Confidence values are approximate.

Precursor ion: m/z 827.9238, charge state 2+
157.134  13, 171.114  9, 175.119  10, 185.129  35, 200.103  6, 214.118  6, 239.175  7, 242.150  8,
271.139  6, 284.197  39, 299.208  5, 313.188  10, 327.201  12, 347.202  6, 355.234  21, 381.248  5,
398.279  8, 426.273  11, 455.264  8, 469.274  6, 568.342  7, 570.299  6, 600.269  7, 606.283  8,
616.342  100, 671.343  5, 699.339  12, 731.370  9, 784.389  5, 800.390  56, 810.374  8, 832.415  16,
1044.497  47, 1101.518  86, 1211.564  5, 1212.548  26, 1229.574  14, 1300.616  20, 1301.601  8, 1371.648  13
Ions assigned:
mz,ion
175.12,y1 +R
347.20,y3 +AT
616.34,y6 +PAT
731.37,y7 +D
832.42,y8 +T
1044.50,y10 +PD
1101.52,y11 +G
1229.57,y12 +Q
1300.62,y13 +A
1371.65,y14 +A
185.13,b2 +AL
284.20,b3 +V
355.23,b4 +A
426.27,b5 +A
1211.56,y12-H2O
1212.55,y12-NH3
606.28,y12-H2O²⁺
157.13,a2
398.28,a5
171.11,int(VA)
200.10,int(AQ)
242.15,int(VAA)
271.14,int(AAQ)
Candidate: ALVAAQGPDTDPATATR
Estimated confidence: 99%
Molecular formula: C69H115N21O26; Theoretical neutral mass: 1653.8322 Da; Share of listed intensity explained: 75%; Bonds covered: 11 of 16; Precursor neutral mass: 1653.833 Da

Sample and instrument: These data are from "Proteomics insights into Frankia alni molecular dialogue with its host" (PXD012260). The biological material was derived from Frankia alni ACN14a. Recorded for this sample: strain: ACN14a. The digestion used trypsin. Tandem mass spectra were obtained on Q Exactive.